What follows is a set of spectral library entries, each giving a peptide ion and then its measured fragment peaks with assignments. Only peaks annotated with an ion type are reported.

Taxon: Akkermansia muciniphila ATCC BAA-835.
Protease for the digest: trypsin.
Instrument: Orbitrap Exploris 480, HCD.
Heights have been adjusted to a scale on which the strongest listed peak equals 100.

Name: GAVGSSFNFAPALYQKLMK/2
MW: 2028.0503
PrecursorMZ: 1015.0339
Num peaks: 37
101.071 4 a2+
120.081 17 Imm-F
129.102 20 y1-H2O+
136.075 7 Imm-Y
147.113 6 y1+
228.134 5 b3+
257.162 4 a4+
262.120 4 int FN
278.154 8 y2+
285.157 6 b4+
333.157 4 int NFA
372.187 5 b5+
391.236 7 y3+
441.210 5 b6-H2O+
519.335 11 y4+
588.271 4 b7-H2O+
647.397 8 y5+
701.402 11 int PALYQK
720.340 4 b8+
810.458 16 y6+
850.373 5 b9-NH3+
867.393 7 b9+
901.471 9 y16++
920.441 6 b10-H2O+
921.419 5 b10-NH3+
923.546 7 y7+
938.449 8 b10+
951.006 7 y17++
994.569 4 y8+
1006.031 5 prec-H2O++
1006.523 9 prec-NH3++
1091.628 100 y9+
1162.664 43 y10+
1309.734 22 y11+
1423.776 24 y12+
1570.838 9 y13+
1657.878 7 y14+
How sure: high

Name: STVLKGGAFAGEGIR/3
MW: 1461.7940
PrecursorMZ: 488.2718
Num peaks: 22
101.107 15 Imm-K
120.081 58 Imm-F
161.092 22 a2+
171.077 7 b2-H2O+
175.119 26 y1+
189.087 18 b2+
270.146 16 b3-H2O+
288.155 7 b3+
314.184 6 int KGGA
345.224 29 y3+
474.267 17 y4+
531.288 100 y5+
588.331 20 y12++
602.325 54 y6+
637.865 11 y13++
688.384 10 y14++
714.416 24 b8+
749.400 10 y7+
861.487 10 b9+
877.452 7 y9+
934.472 50 y10+
1062.566 9 y11+
How sure: high

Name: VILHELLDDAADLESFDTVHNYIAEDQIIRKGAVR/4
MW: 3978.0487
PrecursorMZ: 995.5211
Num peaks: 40
110.071 35 Imm-H
120.080 19 Imm-F
175.118 22 y1+
185.165 23 a2+
213.160 31 b2+
251.150 16 int LH
380.193 18 int LHE
435.308 19 a4+
463.302 34 b4+
520.839 39 y9++
592.346 56 b5+
628.347 24 y16+++
628.681 32 y16+++ isotope
653.338 35 b12++
705.430 38 b6+
811.437 23 y21+++
816.466 23 y14++
818.523 25 b7+
873.486 48 y15++
882.456 57 b16-H2O++
914.215 36 y32++++
914.462 100 y32++++ isotope
914.713 98 y32++++ 2nd isotope
933.537 19 b8+
942.018 78 y16++
977.836 16 y26+++
991.012 18 prec-H2O++++
991.267 43 prec-NH3++++
1042.077 36 y18++
1048.566 23 b9+
1054.530 26 y28+++
1092.222 29 y29+++
1099.591 61 y19++
1129.910 25 y30+++
1216.639 74 y21++
1218.619 23 y32+++
1281.163 46 y22++
1305.667 36 b12+
1337.705 18 y23++
1395.221 20 y24++
How sure: high